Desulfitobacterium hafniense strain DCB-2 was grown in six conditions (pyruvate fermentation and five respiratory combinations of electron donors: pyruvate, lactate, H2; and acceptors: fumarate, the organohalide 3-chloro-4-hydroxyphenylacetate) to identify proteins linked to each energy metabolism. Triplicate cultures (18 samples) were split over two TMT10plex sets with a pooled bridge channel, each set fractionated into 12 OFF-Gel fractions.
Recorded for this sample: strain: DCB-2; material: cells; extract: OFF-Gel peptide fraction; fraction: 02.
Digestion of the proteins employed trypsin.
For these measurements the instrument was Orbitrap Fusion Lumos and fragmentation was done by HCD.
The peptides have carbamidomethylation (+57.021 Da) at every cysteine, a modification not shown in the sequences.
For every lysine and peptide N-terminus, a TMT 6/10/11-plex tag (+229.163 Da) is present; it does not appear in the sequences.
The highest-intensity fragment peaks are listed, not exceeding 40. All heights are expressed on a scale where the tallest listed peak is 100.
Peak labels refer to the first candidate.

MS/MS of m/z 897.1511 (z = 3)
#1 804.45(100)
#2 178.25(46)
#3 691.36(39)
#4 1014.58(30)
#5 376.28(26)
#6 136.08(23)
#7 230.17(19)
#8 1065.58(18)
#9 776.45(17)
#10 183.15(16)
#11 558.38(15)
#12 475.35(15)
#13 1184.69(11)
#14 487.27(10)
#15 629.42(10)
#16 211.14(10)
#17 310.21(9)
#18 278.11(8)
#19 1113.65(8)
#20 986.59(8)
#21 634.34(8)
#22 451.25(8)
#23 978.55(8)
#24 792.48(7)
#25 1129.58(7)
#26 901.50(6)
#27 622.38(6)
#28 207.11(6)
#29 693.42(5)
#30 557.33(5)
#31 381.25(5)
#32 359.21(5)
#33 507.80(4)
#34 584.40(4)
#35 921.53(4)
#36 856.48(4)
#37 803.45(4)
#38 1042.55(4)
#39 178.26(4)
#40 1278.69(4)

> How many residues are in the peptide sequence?
20 residues long.

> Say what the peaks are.
ion	m/z
y1	376.28
y2	475.35
y3	622.38
y4	693.42
y5	856.48
y7	1042.55
y8	1129.58
b1	359.21
b2	487.27
b3	634.34
b4	691.36
b5	804.45
b6	901.50
b7	1014.58
b8	1113.65
b9	1184.69
y3-CH4SO	558.38
y4-CH4SO	629.42
y5-CH4SO	792.48
y6-CH4SO	921.53
y7-CH4SO	978.55
y8-CH4SO	1065.58
y10-CH4SO	1278.69
a5	776.45
a7	986.59
int. LP-CO	183.15
int. LP	211.14
int. YN	278.11
int. PIV	310.21
int. GLPI	381.25
immonium Y	136.08
cleaved tag	230.17

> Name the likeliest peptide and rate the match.
EQFGLPIVAYNVSGEYAM[Oxidation]VK [firm, 99%]

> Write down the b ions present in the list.
b1, b2, b3, b4, b5, b6, b7, b8 and b9.

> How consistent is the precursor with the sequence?
Calculation gives m/z 897.1486, hence an error of +2.8 ppm.

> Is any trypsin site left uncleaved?
None present.

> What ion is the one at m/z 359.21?
The peak at m/z 359.21 belongs to b1, i.e. the first residue (E), charge 1+.